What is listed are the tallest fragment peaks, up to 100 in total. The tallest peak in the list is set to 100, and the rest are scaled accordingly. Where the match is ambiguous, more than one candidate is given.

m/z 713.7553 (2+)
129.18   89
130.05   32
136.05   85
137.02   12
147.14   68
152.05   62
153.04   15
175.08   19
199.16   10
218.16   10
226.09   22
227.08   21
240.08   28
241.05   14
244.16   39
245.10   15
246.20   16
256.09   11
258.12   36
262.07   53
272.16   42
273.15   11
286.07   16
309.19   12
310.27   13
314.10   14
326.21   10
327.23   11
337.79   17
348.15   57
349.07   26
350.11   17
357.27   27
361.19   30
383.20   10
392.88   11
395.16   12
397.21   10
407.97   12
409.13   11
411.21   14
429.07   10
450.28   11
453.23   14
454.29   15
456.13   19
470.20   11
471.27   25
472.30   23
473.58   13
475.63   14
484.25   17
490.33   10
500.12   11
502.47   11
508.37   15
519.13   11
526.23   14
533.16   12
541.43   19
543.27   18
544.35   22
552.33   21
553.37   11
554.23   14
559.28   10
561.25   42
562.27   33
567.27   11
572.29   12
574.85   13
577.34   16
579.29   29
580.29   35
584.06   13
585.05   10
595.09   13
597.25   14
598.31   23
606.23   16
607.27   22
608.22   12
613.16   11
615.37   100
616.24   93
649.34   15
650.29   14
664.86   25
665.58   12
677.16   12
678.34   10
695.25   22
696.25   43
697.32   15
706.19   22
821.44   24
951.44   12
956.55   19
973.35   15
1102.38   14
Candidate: KES(ph)T(ph)DESEVDK 80%; else KES(ph)TDES(ph)EVDK 15%
The fragments leave the site open.
Species: Mus musculus | Observed mass: 1425.496 Da
Fragment matches for the first candidate:
y1-18: 129.18
y1: 147.14
b2-18: 240.08
y2-18: 244.16
b2: 258.12
y2: 262.07
b3-98: 327.23
y3: 361.19
a3: 397.21
y7^2: 411.21
y4: 490.33
y5-18: 559.28
y5: 577.34
b4: 606.23
p-98^2: 664.86
y7: 821.44

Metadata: The origin of the sample is Mus musculus. Acquisition was done on Orbitrap Fusion Lumos. Low-resolution MS/MS; allow 0.5 m/z on fragment masses.